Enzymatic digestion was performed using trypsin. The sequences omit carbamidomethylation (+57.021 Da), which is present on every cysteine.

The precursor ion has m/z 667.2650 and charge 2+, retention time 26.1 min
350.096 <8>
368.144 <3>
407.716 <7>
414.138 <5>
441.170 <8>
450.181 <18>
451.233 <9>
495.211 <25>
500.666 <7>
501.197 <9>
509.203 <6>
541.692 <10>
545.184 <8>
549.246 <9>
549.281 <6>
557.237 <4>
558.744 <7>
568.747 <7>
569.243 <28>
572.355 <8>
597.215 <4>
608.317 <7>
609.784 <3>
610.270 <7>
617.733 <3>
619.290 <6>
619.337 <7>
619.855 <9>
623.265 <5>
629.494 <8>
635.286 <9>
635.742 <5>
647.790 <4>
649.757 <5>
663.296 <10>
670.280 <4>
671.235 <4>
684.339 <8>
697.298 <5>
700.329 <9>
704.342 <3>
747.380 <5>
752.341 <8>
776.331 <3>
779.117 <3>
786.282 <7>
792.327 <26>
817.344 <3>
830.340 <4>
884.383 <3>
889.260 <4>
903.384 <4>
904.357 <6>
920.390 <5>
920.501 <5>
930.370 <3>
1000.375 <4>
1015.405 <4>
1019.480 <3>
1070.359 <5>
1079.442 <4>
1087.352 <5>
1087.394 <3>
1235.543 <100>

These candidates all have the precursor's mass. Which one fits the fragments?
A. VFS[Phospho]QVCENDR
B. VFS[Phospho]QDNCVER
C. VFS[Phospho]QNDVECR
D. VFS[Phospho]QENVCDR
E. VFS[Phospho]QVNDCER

Candidate D.

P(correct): 0.99
Peak identities:
450.181,y3
549.246,y4
663.296,y5
792.327,y6
920.390,y7
1087.394,y8
617.733,y9^2
414.138,b3
671.235,b5
1070.359,y8-NH3
495.211,y8-H3PO4^2
568.747,y9-H3PO4^2